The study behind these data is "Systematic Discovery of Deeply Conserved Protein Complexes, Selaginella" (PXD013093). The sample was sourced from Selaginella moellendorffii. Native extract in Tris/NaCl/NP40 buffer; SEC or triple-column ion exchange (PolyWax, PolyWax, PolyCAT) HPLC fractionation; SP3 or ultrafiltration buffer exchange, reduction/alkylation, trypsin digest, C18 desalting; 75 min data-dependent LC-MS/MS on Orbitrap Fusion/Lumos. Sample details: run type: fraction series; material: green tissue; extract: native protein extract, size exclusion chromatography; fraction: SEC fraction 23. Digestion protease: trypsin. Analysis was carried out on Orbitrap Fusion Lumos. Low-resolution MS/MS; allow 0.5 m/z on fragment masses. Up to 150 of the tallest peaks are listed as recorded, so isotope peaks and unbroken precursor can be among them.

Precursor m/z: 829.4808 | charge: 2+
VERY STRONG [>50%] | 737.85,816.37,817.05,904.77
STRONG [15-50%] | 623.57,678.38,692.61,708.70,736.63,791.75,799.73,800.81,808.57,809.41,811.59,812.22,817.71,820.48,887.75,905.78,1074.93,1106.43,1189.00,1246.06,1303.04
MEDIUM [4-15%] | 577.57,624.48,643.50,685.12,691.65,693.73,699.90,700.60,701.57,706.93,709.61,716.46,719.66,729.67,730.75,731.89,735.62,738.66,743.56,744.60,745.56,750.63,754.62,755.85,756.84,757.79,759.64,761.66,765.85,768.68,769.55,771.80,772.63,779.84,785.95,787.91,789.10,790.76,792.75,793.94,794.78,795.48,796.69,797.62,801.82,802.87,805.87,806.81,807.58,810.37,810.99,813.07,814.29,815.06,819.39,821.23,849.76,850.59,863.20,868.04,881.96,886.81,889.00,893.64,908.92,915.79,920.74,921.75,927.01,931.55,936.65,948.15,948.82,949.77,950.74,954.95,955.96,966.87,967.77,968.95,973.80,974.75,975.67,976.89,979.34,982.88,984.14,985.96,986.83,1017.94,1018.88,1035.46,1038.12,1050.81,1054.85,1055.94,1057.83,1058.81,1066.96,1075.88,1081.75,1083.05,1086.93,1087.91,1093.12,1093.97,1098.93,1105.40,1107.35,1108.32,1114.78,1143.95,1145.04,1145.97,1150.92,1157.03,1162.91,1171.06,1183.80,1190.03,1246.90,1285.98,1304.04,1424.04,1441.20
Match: ELLGGNGILVDFLVAK (0.99)
PTMs: none
Elemental formula: C77H128N18O22
Precursor mass error: +1.2 ppm
Share of listed intensity explained: 34%
Bond coverage: 11 of 15
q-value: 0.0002
Assigned peaks:
ion	m/z
y8	904.77
y6	692.61
y13	1303.04
y14++	708.70
y7	791.75
p-H2O++	820.48
y10	1074.93
y8 13C	905.78
b8-H2O	736.63
y8-NH3	887.75
b7-H2O	623.57
y12	1246.06
y11	1189.00
b8	754.62
y13 13C	1304.04
y9	1017.94
y7 13C	792.75
y10 13C	1075.88
b10	966.87
b9-H2O	849.76
y11 13C	1190.03
y6 13C	693.73
y5	577.57
y10-NH3	1057.83
b10-NH3	949.77
b14	1441.20
b10 13C	967.77
y8-H2O	886.81
y10-NH3 13C	1058.81
b10-H2O	948.82
y13-NH3	1285.98
b10-NH3 13C	950.74
b11	1081.75
b14-NH3	1424.04
y12 13C	1246.90